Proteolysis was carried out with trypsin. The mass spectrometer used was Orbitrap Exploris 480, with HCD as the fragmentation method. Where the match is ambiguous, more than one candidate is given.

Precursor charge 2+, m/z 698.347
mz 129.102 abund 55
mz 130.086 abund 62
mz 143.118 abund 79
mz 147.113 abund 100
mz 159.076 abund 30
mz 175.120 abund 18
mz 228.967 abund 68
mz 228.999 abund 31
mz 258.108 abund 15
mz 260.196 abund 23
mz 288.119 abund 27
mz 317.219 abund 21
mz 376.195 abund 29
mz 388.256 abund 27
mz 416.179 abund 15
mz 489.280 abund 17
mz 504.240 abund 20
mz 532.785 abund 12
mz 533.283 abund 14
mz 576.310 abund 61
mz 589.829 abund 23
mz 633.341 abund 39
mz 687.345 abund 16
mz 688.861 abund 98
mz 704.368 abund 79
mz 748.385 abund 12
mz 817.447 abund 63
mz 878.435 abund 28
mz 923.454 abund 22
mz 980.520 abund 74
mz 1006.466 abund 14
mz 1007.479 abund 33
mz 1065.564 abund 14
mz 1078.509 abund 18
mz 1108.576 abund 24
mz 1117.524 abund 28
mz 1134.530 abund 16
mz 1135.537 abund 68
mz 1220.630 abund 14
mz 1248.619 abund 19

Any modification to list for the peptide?
No, there is none to report.

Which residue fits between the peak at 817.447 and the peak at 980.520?
They sit 163.073 apart, and that matches tyrosine (Y) (residue mass 163.063).

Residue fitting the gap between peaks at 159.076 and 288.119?
Gap 129.043: glutamate (E), residue mass 129.043.

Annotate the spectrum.
b2 159.076
y1 175.120
b3 288.119
y3 376.195
b4 416.179
y4 489.280
y5 576.310
y6-17 687.345
y6 704.368
y7 817.447
y8 980.520
y9 1108.576

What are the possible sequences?
* TGEQYLQSISNR (high, 99%)

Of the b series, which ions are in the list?
b2, b3 and b4.